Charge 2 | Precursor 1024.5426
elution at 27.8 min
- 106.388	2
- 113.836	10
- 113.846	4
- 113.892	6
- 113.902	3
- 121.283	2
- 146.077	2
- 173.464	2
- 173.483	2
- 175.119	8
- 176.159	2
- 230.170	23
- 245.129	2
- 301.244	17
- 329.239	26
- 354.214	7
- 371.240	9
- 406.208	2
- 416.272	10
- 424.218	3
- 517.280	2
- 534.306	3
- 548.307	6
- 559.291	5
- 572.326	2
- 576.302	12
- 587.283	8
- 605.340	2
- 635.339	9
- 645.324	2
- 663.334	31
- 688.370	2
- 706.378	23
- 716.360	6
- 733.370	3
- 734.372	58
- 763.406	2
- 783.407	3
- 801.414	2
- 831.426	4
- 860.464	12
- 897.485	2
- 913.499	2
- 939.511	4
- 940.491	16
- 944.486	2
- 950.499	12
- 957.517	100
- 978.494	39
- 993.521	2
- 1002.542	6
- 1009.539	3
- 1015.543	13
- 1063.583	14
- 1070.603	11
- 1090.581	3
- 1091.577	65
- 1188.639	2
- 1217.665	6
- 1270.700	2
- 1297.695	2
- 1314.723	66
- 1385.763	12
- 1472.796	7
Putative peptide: (+229.16)-VSC(+57.02)SAPFLPPGTAYPVR
Reliability: 99%
Formula: C91[13C]4H147N22[15N]O25S | Calculated monoisotopic mass: 2047.0764 Da | Error: -2.8 ppm | Bond coverage: 14 of 16 | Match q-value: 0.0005 | Protein: Fibrocystin-L (CHLRE_07g340450v5, A0A2K3DKH4) | Position in protein: 1823-1839 | Taxon: Chlamydomonas reinhardtii | Observed mass: 2047.071 Da | Residues whose order the peaks leave open: G11-T12, P15-V16
Annotated peaks:
m/z 175.12: y1
m/z 371.24: y3
m/z 534.31: y4
m/z 605.34: y5
m/z 763.41: y7
m/z 860.46: y8
m/z 957.52: y9
m/z 1070.60: y10
m/z 1217.67: y11
m/z 1314.72: y12
m/z 1385.76: y13
m/z 1472.80: y14
m/z 329.24: b1
m/z 416.27: b2
m/z 576.30: b3
m/z 663.33: b4
m/z 734.37: b5
m/z 831.43: b6
m/z 978.49: b7
m/z 1091.58: b8
m/z 1188.64: b9
m/z 354.21: y3-NH3
m/z 517.28: y4-NH3
m/z 939.51: y9-H2O
m/z 940.49: y9-NH3
m/z 1297.70: y12-NH3
m/z 645.32: b4-H2O
m/z 716.36: b5-H2O
m/z 301.24: a1
m/z 548.31: a3
m/z 635.34: a4
m/z 706.38: a5
m/z 950.50: a7
m/z 1063.58: a8
m/z 1015.54: parent-H2O^2+
m/z 245.13: int. PF
m/z 424.22: int. PPGTA
m/z 587.28: int. PPGTAY
m/z 230.17: whole tag

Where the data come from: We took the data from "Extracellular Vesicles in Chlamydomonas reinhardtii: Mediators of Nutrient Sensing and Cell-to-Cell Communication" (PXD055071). The biological source of the sample is Chlamydomonas reinhardtii. The sample: material: extracellular vesicles from culture medium. The protease here was trypsin. Mass spectrometer: Orbitrap Fusion. Fragmentation method: HCD.